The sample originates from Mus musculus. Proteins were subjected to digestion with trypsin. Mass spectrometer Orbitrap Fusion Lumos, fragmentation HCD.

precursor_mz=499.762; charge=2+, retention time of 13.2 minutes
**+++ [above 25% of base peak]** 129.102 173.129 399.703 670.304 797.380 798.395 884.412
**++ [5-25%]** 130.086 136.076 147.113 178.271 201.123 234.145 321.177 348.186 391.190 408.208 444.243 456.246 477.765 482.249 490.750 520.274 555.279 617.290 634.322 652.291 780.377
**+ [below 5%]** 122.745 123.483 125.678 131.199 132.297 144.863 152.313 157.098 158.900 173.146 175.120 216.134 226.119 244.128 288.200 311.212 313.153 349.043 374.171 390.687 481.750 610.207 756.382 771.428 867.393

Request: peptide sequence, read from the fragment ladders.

The 2+ precursor ion, m/z 499.762, has neutral mass 997.509 Da.

From the C-terminus, the y series, with water plus one proton (19.018) as its origin:
y1 147.113: +128.095 = K
y2 234.145: +87.032 = S
y3 321.177: +87.032 = S
y4 408.208: +87.031 = S
y5 555.279: +147.071 = F
y6 670.304: +115.025 = D
y7 798.395: +128.091 = K
Beyond the last y ion, up to the whole peptide (MH+): 200.12 = a gap that could be L/I + S, or T + V

b-ion ladder, read starting at the N-terminus, from a single proton (1.007):
b2 201.123: +200.116 = a gap that could be L/I + S, or T + V
b4 444.243: +243.120 = a gap that could be D + K, or G + W, or R + S

Putting the steps together: <gap 200.116>KDFSSSK. This is not a full sequence.

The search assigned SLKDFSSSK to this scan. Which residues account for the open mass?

200.116 Da is SL, whose residues add up to 200.116.
Its calculated mass is 997.508 Da, and the precursor gives 997.509.

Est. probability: 0.99
What each peak is: 147.113 [y1+] | 234.145 [y2+] | 321.177 [y3+] | 408.208 [y4+] | 555.279 [y5+] | 670.304 [y6+] | 798.395 [y7+] | 399.703 [y7++] | 456.246 [y8++] | 201.123 [b2+] | 444.243 [b4+] | 129.102 [y1-H2O+] | 130.086 [y1-NH3+] | 216.134 [y2-H2O+] | 652.291 [y6-H2O+] | 311.212 [b3-H2O+] | 173.129 [a2+] | 490.750 [parent-H2O++] | 244.128 [int KD]
Probably co-isolated: LSYNTASNK (2+), giving 348.186 [y3+] | 520.274 [y5+] | 797.380 [y7+] | 884.412 [y8+]